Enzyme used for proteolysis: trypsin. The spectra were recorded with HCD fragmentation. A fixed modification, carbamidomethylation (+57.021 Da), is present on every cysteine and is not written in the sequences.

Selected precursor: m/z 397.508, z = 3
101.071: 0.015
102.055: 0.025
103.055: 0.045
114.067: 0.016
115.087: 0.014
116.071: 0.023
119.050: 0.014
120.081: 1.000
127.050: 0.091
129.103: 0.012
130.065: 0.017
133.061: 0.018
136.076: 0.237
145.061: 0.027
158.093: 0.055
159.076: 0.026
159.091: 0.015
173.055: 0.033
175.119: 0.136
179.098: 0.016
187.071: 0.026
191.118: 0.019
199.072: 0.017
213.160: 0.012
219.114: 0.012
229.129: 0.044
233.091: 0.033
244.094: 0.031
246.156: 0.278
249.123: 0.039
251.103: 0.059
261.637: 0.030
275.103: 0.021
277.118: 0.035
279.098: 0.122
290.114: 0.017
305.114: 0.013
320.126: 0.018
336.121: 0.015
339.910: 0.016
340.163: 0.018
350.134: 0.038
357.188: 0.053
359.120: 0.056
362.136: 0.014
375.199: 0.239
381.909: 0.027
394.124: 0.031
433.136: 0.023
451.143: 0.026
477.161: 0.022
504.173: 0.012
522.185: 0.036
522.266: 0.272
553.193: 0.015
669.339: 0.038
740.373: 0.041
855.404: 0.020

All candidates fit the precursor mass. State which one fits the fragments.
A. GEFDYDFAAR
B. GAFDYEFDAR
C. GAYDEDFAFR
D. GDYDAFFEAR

Option D: GDYDAFFEAR.

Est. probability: 0.99
Peak annotations:
m/z 120.08: imm(F)
m/z 246.16: y2
m/z 522.27: y4
m/z 375.20: y3
m/z 136.08: imm(Y)
m/z 175.12: y1
m/z 279.10: internal DY
m/z 251.10: internal DY-CO
m/z 158.09: y1-NH3
m/z 357.19: y3-H2O
m/z 229.13: y2-NH3
m/z 740.37: y6
m/z 249.12: internal FE-CO
m/z 669.34: y5
m/z 350.13: internal YDA
m/z 522.19: b5
m/z 277.12: internal FE
m/z 173.06: b2
m/z 394.12: internal DYD
m/z 261.64: y4++
m/z 145.06: a2
m/z 187.07: internal DA
m/z 451.14: b4
m/z 159.08: internal DA-CO
m/z 102.06: imm(E)
m/z 433.14: b4-H2O
m/z 855.40: y7
m/z 191.12: internal AF-CO
m/z 179.10: y3-H2O++
m/z 336.12: b3
m/z 504.17: b5-H2O
m/z 219.11: internal AF